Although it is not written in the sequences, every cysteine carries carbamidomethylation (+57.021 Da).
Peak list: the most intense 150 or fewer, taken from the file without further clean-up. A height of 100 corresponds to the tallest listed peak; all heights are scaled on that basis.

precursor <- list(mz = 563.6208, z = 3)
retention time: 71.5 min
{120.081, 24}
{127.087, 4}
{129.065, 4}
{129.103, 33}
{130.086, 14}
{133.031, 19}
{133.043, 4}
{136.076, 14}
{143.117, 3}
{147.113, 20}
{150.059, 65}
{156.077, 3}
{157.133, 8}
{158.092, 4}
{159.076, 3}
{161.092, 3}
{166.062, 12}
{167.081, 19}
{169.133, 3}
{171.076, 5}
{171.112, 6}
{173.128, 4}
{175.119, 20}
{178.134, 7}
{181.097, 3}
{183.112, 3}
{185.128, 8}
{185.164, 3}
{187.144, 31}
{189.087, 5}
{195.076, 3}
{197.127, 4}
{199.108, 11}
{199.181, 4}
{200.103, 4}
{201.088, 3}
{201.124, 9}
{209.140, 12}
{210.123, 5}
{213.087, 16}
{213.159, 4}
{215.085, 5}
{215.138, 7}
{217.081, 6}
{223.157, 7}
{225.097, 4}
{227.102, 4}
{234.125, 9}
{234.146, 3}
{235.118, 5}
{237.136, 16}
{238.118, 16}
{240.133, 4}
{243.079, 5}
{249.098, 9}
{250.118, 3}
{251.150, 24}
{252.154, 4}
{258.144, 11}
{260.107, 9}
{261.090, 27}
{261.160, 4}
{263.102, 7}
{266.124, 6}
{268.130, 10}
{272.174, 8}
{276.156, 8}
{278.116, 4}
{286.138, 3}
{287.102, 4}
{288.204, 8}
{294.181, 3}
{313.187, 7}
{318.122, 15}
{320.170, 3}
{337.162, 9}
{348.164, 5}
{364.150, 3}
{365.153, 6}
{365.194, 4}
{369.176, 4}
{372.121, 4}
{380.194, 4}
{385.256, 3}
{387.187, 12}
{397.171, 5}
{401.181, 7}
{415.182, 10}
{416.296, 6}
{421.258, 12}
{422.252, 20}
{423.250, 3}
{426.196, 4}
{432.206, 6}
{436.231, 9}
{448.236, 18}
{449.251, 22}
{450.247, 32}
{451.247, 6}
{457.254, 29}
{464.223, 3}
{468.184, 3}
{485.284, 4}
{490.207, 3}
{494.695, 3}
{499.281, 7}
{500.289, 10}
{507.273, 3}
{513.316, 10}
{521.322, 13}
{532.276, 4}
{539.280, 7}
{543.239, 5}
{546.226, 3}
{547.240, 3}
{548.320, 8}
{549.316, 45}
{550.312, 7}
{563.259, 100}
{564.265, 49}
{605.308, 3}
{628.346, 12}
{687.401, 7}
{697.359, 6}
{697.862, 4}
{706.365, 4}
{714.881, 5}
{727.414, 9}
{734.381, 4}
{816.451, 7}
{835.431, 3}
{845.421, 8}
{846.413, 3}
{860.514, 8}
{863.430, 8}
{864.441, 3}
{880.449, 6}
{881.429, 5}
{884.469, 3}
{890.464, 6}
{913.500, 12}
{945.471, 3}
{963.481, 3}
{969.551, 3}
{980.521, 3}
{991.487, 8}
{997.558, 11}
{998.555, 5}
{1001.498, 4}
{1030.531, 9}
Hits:
- IAQHVPTLHPTSEQM	confident
Calculated monoisotopic mass: 1687.8352 Da; Precursor error: +3.2 ppm; Share of listed intensity explained: 25%; Bonds covered: 8 of 14; From protein: Small COPII coat GTPase SAR1 (sar-1, Q23445); Neutral mass: 1687.841 Da; Termini: one end was not made by the enzyme; Order not fixed by the main ion series: I1-A2, P6-L8, P10-E13
Annotation: 150.059 [y1], 278.116 [y2], 415.182 [y7²⁺], 185.128 [b2], 313.187 [b3], 450.247 [b4], 549.316 [b5], 997.558 [b9], 499.281 [b9²⁺], 706.365 [b13²⁺], 260.107 [y2-H2O], 261.090 [y2-NH3], 980.521 [b9-NH3], 697.359 [b13-H2O²⁺], 157.133 [a2], 422.252 [a4], 521.322 [a5], 268.130 [int PTS-H2O], 286.138 [int PTS], 337.162 [int AQH], 365.194 [int QHV], 436.231 [int AQHV], 449.251 [int PTLH], 543.239 [int PTSEQ], 451.247 [b4 iso1], 697.862 [b13-H2O²⁺ iso1], 998.555 [b9 iso1]

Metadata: Species listed for the study: Caenorhabditis elegans and Homo sapiens. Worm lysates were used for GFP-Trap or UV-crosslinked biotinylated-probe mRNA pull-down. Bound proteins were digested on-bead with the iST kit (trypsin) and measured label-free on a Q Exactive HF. Digestion: trypsin. Acquired on Q Exactive HF with HCD.